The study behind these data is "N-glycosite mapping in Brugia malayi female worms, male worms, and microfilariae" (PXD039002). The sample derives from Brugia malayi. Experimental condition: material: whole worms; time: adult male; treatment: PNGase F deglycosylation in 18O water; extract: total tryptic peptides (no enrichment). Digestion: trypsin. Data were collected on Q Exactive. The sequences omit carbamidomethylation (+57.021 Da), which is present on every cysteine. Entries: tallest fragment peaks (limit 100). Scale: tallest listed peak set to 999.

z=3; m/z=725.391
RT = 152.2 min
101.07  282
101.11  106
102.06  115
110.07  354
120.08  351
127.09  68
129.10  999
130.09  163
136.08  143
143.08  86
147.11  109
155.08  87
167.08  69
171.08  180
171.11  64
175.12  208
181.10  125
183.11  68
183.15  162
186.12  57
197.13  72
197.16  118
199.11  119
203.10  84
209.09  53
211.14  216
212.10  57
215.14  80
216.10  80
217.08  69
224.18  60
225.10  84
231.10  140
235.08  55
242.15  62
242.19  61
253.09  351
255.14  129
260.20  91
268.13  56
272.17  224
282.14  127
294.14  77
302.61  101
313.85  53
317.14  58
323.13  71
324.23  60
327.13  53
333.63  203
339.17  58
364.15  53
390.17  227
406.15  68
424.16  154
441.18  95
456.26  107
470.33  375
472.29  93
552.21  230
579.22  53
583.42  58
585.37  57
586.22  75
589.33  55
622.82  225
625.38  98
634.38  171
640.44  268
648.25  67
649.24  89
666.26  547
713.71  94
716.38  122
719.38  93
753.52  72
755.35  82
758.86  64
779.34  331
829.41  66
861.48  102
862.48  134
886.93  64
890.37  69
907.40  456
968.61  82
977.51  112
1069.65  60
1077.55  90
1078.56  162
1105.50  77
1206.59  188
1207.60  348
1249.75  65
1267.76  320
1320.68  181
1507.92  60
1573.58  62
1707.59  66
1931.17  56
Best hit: DHGNQNIQPTTNTLGLPLLK
ID confidence: 0.99
Modifications: none | Molecular formula: C94H156N28O31 | Intensity explained: 51% | Backbone bonds with an ion: 14 of 19 | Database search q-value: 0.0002 | Species: Brugia malayi | Observed mass: 2173.151 Da | Order not shown by the fragments: D1-H2, G3-N4, P9-T10, N12-T13, P17-L18
Ion assignments:
- 101.07: imm Q
- 101.11: imm K
- 110.07: imm H
- 129.10: y1-H2O
- 130.09: y1-NH3
- 147.11: y1
- 225.10: a2
- 235.08: b2-H2O
- 242.19: y2-H2O
- 253.09: b2
- 260.20: y2
- 317.14: internal-TTN
- 324.23: internal-LPL
- 333.63: b6^2
- 390.17: b7^2
- 406.15: b4-H2O
- 424.16: b4
- 470.33: y4
- 552.21: b5
- 583.42: y5
- 625.38: y12-H2O^2
- 634.38: y12^2
- 640.44: y6
- 648.25: b6-H2O
- 649.24: b6-NH3
- 666.26: b6
- 719.38: precursor-H2O^3
- 753.52: y7
- 758.86: b14-H2O^2
- 779.34: b7
- 890.37: b8-NH3
- 907.40: b8
- 968.61: y9
- 1069.65: y10
- 1105.50: b10
- 1249.75: y12-H2O
- 1267.76: y12